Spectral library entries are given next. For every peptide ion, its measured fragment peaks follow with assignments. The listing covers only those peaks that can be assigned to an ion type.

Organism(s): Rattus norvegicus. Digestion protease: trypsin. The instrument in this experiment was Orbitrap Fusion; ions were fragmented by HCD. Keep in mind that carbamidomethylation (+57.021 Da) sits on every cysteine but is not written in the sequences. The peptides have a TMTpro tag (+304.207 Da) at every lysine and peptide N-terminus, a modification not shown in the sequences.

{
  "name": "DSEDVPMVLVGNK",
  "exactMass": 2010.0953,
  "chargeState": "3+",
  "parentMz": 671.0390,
  "mz_array": [185.165,201.106,213.160,229.101,305.214,328.169,420.241,441.253,451.320,507.273,548.336,565.363,604.375,605.357,618.306,622.384,636.316,704.425,721.453,733.332,751.343,822.417,832.401,834.536,850.411,947.465,1050.509,1078.504,1177.573],
  "intensity_array": [9,24,4,49,15,23,9,3,23,3,4,18,2,8,1,58,5,2,18,5,93,6,9,4,100,2,1,17,2],
  "label": ["VL-CO internal","PM-CO internal","VL internal","PM internal","tag ion","VPM internal","b1","PMVL internal","y1","b2","y2-NH3","y2","y3-H2O","y3-NH3","b3-H2O","y3","b3","y4-NH3","y4","b4-H2O","b4","a5","b5-H2O","y5","b5","b6","a7","b7","b8"]
}
Confidence: near certain, 99%

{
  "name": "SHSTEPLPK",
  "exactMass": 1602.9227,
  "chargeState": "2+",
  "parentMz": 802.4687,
  "mz_array": [305.214,392.246,451.319,501.311,511.293,529.305,548.372,616.337,699.374,717.384,758.509,818.434,846.425,869.541,943.474,1056.563],
  "intensity_array": [18,21,8,7,6,12,100,12,12,6,18,5,29,6,4,11],
  "label": ["tag ion","b1","y1","a2","b2-H2O","b2","y2","b3","b4-H2O","b4","y4","a5","b5","y5-H2O","b6","b7"]
}
Confidence: near certain, 99%

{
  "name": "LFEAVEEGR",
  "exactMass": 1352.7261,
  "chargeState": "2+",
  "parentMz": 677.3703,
  "mz_array": [120.081,143.118,157.108,158.092,171.113,175.119,215.114,229.118,232.140,241.082,259.093,277.118,305.214,343.172,344.156,348.155,361.183,390.303,418.298,429.198,447.224,490.225,537.372,565.366,589.293,660.331,666.414,694.409,737.451,765.446,789.374,864.516,936.442,993.557],
  "intensity_array": [12,4,4,37,4,40,13,6,100,5,6,15,28,7,5,23,59,27,50,4,8,8,4,15,6,55,5,42,4,47,9,14,22,8],
  "label": ["Imm-F","AV-CO internal","y1-H2O","y1-NH3","AV internal","y1","y2-NH3","VE internal","y2","EE-H2O internal","EE internal","FE internal","tag ion","y3-H2O","y3-NH3","FEA internal","y3","a1","b1","EAVE internal","FEAV internal","y4","a2","b2","y5","y6","a3","b3","a4","b4","y7","b5","y8","b6"]
}
Confidence: near certain, 99%

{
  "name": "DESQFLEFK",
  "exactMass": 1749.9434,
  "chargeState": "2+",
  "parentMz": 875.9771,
  "mz_array": [120.081,305.214,420.241,451.320,521.288,549.284,598.388,608.320,636.316,709.421,727.430,736.379,746.364,764.374,840.516,883.447,911.442,987.584,996.531,1024.526,1125.572,1153.567,1300.636],
  "intensity_array": [15,53,92,100,19,40,61,8,31,13,40,28,15,72,18,31,72,10,8,41,8,40,8],
  "label": ["Imm-F","tag ion","b1","y1","a2","b2","y2","a3","b3","y3-H2O","y3","a4","b4-H2O","b4","y4","a5","b5","y5","a6","b6","a7","b7","b8"]
}
Confidence: near certain, 99%

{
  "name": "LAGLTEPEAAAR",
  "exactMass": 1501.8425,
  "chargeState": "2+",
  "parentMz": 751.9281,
  "mz_array": [157.108,158.092,175.119,199.108,227.103,229.129,246.156,298.139,300.166,305.214,317.193,369.177,371.203,388.230,390.303,418.298,440.214,461.340,489.335,546.357,597.299,614.325,631.446,659.441,742.478,743.368,760.489,844.417,861.535,871.520,889.531,957.499,1014.521,1085.558],
  "intensity_array": [3,12,37,5,17,9,5,21,3,27,7,10,6,60,32,55,7,3,19,21,11,100,8,19,7,6,9,9,3,7,26,4,17,30],
  "label": ["y1-H2O","y1-NH3","y1","EP-CO internal","EP internal","y2-NH3","y2","PEA internal","y3-NH3","tag ion","y3","PEAA internal","y4-NH3","y4","a1","b1","PEAAA internal","a2","b2","b3","y6-NH3","y6","a4","b4","b5-H2O","y7","b5","y8","a6","b6-H2O","b6","y9","y10","y11"]
}
Confidence: near certain, 99%

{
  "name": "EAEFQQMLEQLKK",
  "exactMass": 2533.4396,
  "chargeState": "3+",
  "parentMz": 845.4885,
  "mz_array": [120.081,257.124,276.134,305.214,406.262,434.257,451.320,505.294,606.342,634.337,753.410,781.405,881.470,883.622,909.464,996.707,1037.522,1168.563,1253.806,1281.647,1410.689,1538.748],
  "intensity_array": [47,7,19,48,15,56,96,35,11,100,9,38,7,22,34,11,32,16,8,10,8,7],
  "label": ["Imm-F","QQ internal","FQ internal","tag ion","a1","b1","y1","b2","a3","b3","a4","b4","a5","y2","b5","y3","b6","b7","y5","b8","b9","b10"]
}
Confidence: near certain, 99%